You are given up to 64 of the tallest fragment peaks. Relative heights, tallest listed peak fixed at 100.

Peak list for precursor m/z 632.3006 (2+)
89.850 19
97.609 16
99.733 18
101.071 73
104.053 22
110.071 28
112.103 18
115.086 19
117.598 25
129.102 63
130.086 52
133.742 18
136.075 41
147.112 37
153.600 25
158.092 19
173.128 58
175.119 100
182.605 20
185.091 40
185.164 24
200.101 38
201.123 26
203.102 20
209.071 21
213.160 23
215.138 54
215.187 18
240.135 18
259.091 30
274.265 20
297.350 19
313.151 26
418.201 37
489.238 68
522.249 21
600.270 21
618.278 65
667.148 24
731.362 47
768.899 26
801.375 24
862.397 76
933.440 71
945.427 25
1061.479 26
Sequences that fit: {"TTQAMLEAGADR": "almost certain"}
Modified residues: none | Formula: C50H86N16O20S | Matched intensity: 47% | Protein's organism: Nitrospira moscoviensis | Neutral mass: 1262.587 Da | Residues whose order the peaks leave open: G9-D11
Matched peaks: {"101.071": "Q immonium", "104.053": "M immonium", "158.092": "y1-NH3", "175.119": "y1", "185.091": "b2-H2O", "200.101": "internal-QA", "203.102": "b2", "313.151": "b3-H2O", "418.201": "y4", "489.238": "y5", "522.249": "y10-H2O++", "600.270": "y6-H2O", "618.278": "y6", "731.362": "y7", "862.397": "y8", "933.440": "y9"}

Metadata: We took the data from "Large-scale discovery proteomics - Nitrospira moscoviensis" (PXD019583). The specimen is from Nitrospira moscoviensis. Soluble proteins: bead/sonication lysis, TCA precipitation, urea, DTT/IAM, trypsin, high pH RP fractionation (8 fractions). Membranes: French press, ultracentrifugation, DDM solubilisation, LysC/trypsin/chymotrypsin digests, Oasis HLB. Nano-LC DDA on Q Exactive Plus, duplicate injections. Sample details: run type: fraction series; strain: M-1; genome: NZ_CP011801.1; material: cells; medium: NOB mineral salts medium with nitrite; setting: membrane bioreactor, steady state; extract: soluble protein fraction, high pH reversed-phase fractionated; fraction: high pH fraction 2. The digesting enzyme was trypsin.